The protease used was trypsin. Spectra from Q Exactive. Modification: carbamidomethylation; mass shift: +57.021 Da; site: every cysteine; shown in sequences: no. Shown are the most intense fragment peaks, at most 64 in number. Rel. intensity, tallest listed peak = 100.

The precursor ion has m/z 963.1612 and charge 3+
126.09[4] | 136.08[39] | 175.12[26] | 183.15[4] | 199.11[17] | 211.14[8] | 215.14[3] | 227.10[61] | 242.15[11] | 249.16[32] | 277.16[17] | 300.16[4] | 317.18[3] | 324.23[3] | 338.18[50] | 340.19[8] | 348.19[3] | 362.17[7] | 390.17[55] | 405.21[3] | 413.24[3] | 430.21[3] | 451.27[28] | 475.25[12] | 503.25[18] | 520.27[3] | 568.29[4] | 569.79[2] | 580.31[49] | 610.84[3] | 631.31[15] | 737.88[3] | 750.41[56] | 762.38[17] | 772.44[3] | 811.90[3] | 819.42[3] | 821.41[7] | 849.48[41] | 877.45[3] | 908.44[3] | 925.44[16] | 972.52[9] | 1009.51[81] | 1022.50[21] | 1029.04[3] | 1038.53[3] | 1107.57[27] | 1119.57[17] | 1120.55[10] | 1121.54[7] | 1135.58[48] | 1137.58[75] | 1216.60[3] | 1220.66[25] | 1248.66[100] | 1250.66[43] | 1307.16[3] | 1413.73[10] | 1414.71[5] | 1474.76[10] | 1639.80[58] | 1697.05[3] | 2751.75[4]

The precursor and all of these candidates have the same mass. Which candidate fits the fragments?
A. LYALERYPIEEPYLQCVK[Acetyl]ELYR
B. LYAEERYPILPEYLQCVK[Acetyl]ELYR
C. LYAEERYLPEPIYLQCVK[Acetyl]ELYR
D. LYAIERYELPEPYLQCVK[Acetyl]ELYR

(B)
The b and y ion matches total 17 for A, 22 for B, 20 for C and 18 for D.

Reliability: 90%
Explained peaks:
1248.66: b10
1009.51: y7
1137.58: y8
227.10: int PE
1639.80: y12
750.41: y5
390.17: int PEY
338.18: y2
580.31: y4
1135.58: b9
1250.66: y9
849.48: y6
136.08: immonium Y
249.16: a2
451.27: y3
175.12: y1
1022.50: b8
503.25: int LPEY
199.11: int PE-CO
1119.57: y8-H2O
277.16: b2
762.38: b6
925.44: b7
631.31: int PEYLQ
242.15: int LQ
1474.76: b12
1120.55: y8-NH3
1413.73: y10
211.14: int PI
340.19: int LPE
568.29: b9++
183.15: int PI-CO
300.16: int K[Acetyl]E
126.09: immonium K(ac)-NH3
413.24: int K[Acetyl]EL
737.88: b12++
819.42: b13++
348.19: b3
405.21: int YLQ
430.21: int CVK[Acetyl]
324.23: int PIL
811.90: y12-NH3++